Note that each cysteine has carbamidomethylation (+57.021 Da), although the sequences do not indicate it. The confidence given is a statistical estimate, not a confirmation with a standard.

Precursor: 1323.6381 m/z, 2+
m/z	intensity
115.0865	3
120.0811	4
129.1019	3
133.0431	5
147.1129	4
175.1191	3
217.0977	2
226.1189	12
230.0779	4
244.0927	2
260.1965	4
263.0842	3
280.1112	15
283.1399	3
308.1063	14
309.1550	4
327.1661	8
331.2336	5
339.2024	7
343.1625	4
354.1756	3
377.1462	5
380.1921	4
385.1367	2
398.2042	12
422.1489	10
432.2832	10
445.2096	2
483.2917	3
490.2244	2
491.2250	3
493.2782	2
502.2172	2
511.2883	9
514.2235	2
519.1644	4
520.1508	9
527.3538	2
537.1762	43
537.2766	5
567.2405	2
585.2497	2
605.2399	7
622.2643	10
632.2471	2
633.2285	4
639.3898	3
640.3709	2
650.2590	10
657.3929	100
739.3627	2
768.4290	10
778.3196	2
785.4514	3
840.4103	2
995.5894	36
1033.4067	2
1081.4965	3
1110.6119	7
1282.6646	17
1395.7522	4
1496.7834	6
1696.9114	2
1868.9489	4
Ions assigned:
* 147.11 = y1 +K
* 260.20 = y2 +I
* 331.23 = y3 +A
* 432.28 = y4 +T
* 657.39 = y6 +PQ
* 785.45 = y7 +Q
* 995.59 = y9 +PL
* 1110.61 = y10 +D
* 1282.66 = y12 +GD
* 1395.75 = y13 +L
* 1496.78 = y14 +T
* 1696.91 = y16 +TV
* 1868.95 = y18 +GD
* 308.11 = b2 +CF
* 422.15 = b3 +N
* 537.18 = b4 +D
* 650.26 = b5 +I
* 778.32 = b6 +Q
* 129.10 = y1-18
* 640.37 = y6-17
* 768.43 = y7-17
* 519.16 = b4-18
* 520.15 = b4-17
* 632.25 = b5-18
* 633.23 = b5-17
* 1033.41 = b9-18
* 133.04 = a1
* 280.11 = a2
* 622.26 = a5
* 226.12 = int. QP
* 230.08 = int. ND
* 309.16 = int. PQT-18
* 327.17 = int. PQT
* 339.20 = int. PLQ
* 343.16 = int. NDI
* 354.18 = int. QPQ
* 377.15 = int. FND
* 385.14 = int. GDDP
* 398.20 = int. PQTA
* 511.29 = int. PQTAI
* 120.08 = imm(F)
Match: CFNDIQGDTVTLGDDPLQPQTAIK (confidence 0.99)
Formula: C113H180N30O41S; Monoisotopic mass: 2645.2643 Da; Precursor mass error: -1.0 ppm; Explained intensity: 87%; Backbone bonds with an ion: 17 of 23; Order not shown by the fragments: C1-F2, G7-D8, T9-V10, G13-D14, P16-L17, P19-Q20

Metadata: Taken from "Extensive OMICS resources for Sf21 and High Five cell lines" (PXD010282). The study's record names Spodoptera frugiperda and Trichoplusia ni. Experimental condition: strain: Sf21; material: cells; extract: tryptic peptides, high pH reversed-phase prefractionated; method: MaxQuant Andromeda peak list, HCD FTMS. Proteins were subjected to digestion with trypsin. Fragments with a clear isotope pattern were recalculated as singly charged ions.